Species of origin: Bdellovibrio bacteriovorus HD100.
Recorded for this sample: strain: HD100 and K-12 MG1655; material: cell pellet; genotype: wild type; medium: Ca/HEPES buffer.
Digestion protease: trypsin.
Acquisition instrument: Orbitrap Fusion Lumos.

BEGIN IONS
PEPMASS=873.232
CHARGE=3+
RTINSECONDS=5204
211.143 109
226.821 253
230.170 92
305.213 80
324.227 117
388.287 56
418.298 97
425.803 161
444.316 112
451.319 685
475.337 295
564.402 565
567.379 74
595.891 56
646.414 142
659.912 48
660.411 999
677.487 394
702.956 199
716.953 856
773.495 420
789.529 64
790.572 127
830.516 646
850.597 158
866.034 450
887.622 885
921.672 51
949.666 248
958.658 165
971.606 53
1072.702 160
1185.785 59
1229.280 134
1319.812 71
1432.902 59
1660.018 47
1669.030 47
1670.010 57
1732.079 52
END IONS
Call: [TMTpro]-LK[TMTpro]VPSGEIINAPLLLK[TMTpro] (0.99)
PTMs: a TMTpro tag on the N-terminus, a TMTpro tag on K2 and a TMTpro tag on K16
Molecular formula: C104[13C]21H216N22[15N]6O30
Backbone bonds with an ion: 14 of 15
Protein: Putative N-acetylneuraminic acid synthetase (neuB, Q6MMF1)
Protein's organism: Bdellovibrio bacteriovorus
Measured neutral mass: 2616.674 Da
Order taken from the database: P4-S5
Matched peaks: PL internal 211.143; whole tag 305.213; PLL internal 324.227; b1 418.298; b2++ 425.803; y5++ 444.316; y1 451.319; b3++ 475.337; y2 564.402; b5++ 567.379; b6++ 595.891; b7++ 660.411; y3 677.487; b8++ 716.953; b9++ 773.495; y4 790.572; b10++ 830.516; b2 850.597; b11++ 866.034; y5 887.622; a3 921.672; b3 949.666; y6 958.658; y7 1072.702; y8 1185.785; b7 1319.812; b8 1432.902; b10 1660.018; y13 1669.030